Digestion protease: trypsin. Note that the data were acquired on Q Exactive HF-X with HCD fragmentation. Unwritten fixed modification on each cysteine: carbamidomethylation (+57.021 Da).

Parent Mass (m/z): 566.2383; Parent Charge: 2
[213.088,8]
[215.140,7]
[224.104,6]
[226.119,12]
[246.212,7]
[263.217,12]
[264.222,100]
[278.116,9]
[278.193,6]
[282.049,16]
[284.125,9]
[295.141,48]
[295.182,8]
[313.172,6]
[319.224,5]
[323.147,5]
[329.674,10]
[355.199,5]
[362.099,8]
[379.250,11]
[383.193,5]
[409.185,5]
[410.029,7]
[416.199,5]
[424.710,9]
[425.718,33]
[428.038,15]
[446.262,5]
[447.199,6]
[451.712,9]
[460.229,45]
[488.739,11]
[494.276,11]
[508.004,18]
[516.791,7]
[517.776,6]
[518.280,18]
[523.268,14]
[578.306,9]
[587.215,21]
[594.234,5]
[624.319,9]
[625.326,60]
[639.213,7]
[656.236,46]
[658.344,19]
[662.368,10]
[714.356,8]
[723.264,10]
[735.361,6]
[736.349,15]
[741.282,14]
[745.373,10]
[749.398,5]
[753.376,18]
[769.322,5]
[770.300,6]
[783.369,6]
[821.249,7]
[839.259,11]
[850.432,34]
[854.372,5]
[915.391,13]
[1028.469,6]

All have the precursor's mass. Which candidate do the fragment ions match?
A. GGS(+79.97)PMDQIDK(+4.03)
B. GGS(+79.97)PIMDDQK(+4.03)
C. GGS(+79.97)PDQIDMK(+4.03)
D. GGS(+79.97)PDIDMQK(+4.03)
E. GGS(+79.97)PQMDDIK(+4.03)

E
b and y ions matched to peaks: 5 for A, 4 for B, 4 for C, 4 for D and 7 for E.

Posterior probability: 0.99
What each peak is: internal PQ at 226.119, y2-H2O at 246.212, y2 at 264.222, b3 at 282.049, internal MDD at 362.099, y3 at 379.250, b5-H3PO4 at 409.185, y7++ at 425.718, y8-H3PO4++ at 460.229, y9-H3PO4++ at 488.739, y4 at 494.276, internal PQMDD at 587.215, y6-H2O at 735.361, y6-NH3 at 736.349, y6 at 753.376, y7 at 850.432